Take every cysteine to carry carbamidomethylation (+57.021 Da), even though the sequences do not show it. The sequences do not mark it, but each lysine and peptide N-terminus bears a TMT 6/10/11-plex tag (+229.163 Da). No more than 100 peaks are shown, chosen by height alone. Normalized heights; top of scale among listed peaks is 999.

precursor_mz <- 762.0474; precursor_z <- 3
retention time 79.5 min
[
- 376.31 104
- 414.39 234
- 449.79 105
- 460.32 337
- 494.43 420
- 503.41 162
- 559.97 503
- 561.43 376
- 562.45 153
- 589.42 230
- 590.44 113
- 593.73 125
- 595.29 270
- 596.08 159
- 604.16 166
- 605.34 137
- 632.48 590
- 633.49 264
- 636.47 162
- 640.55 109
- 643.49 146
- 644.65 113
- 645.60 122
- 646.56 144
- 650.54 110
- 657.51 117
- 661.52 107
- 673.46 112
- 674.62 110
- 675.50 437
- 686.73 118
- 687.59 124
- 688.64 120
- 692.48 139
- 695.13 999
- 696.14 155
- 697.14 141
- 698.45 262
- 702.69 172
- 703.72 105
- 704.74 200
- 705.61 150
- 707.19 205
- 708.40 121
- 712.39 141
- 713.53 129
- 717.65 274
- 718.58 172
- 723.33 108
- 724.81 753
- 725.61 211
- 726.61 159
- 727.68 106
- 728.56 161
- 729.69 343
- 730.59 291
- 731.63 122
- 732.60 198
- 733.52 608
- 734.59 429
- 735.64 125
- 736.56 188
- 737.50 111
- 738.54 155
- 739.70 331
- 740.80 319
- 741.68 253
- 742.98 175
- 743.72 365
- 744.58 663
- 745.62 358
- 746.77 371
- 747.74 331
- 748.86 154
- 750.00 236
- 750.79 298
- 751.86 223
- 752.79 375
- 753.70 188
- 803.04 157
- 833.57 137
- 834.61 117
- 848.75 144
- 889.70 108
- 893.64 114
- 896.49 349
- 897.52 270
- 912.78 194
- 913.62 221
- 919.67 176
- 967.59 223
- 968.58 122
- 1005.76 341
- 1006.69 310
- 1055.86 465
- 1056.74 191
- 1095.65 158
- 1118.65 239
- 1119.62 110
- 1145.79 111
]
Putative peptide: ADQTSTTAIAQACFEWVR 0.90
Cleavages seen: 10 of 17; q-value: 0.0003; Source protein: Transglutaminase-like domain-containing protein (Synpcc7942_0705, Q31QD2); Neutral mass: 2283.120 Da; Order taken from the database: A1-T6, T7-A8, W16-V17
Ion assignments: 460.32 y3, 589.42 y4, 736.56 y5, 896.49 y6, 967.59 y7, 1095.65 y8, 640.55 y10^2, 833.57 b6, 1118.65 b9, 559.97 b9^2, 695.13 b12^2, 848.75 b14^2, 1055.86 b17^2, 1005.76 b8 or b16^2, 590.44 y4 iso1, 737.50 y5 iso1, 968.58 y7 iso1, 1119.62 b9 iso1

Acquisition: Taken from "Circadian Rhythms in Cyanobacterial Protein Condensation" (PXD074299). Source species: Synechococcus elongatus PCC 7942 = FACHB-805. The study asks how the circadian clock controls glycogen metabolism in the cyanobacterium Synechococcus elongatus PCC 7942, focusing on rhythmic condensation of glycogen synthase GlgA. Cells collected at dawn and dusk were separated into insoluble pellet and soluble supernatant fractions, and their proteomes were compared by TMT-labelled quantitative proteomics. Experimental condition: strain: PCC 7942; time: dawn; extract: insoluble pellet fraction. Cleavage enzyme: trypsin. MS instrument: Orbitrap Fusion Lumos | fragmentation: CID. Expect fragment mass errors of up to 0.5 m/z.